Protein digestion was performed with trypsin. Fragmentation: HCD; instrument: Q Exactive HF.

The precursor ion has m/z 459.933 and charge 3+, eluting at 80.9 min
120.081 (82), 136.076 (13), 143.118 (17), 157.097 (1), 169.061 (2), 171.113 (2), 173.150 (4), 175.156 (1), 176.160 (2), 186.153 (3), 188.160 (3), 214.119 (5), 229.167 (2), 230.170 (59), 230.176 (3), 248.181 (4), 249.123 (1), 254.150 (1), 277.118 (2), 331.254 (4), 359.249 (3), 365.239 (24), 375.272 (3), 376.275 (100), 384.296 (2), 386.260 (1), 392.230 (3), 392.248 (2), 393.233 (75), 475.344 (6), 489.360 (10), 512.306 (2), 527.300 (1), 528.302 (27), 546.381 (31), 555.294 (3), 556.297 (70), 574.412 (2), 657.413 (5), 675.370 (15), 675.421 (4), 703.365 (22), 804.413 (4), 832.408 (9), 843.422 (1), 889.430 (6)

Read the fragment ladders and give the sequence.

Neutral mass 1376.777 Da (precursor m/z 459.933, 3+).

In the y series, reading runs from the C-terminus and begins at water plus a proton (19.018):
y1 376.275: +357.257 = K(+229.16)
y2 489.360: +113.085 = L/I
y3 546.381: +57.021 = G
y4 675.421: +129.040 = E
The whole peptide (MH+) lies 702.36 above the last y ion, matching a gap of unknown composition

b fragments, read from the N-terminus, starting with one proton (1.007):
b1 393.233: +392.226 = Y with the terminal +229.16
b2 556.297: +163.064 = Y
b3 703.365: +147.068 = F
b4 832.408: +129.043 = E
b5 889.430: +57.022 = G
Last b -> MH+ - H2O (whole peptide): 470.34 = possibly K(+229.16) + L/I

The matched sequence, [+229.1629]-YYFEGIK[+229.1629], has a theoretical mass of 1376.775 Da. The ladders do not distinguish L from I.

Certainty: 0.99
Explained peaks: 376.275 -> y1, 120.081 -> imm(F), 393.233 -> b1, 556.297 -> b2, 230.170 -> cleaved tag, 546.381 -> y3, 528.302 -> a2, 365.239 -> a1, 703.365 -> b3, 143.118 -> int. GI-CO, 675.370 -> a3, 136.076 -> imm(Y), 489.360 -> y2, 832.408 -> b4, 889.430 -> b5, 657.413 -> y4-H2O, 804.413 -> a4, 675.421 -> y4, 359.249 -> y1-NH3, 171.113 -> int. GI, 277.118 -> int. FE, 249.123 -> int. FE-CO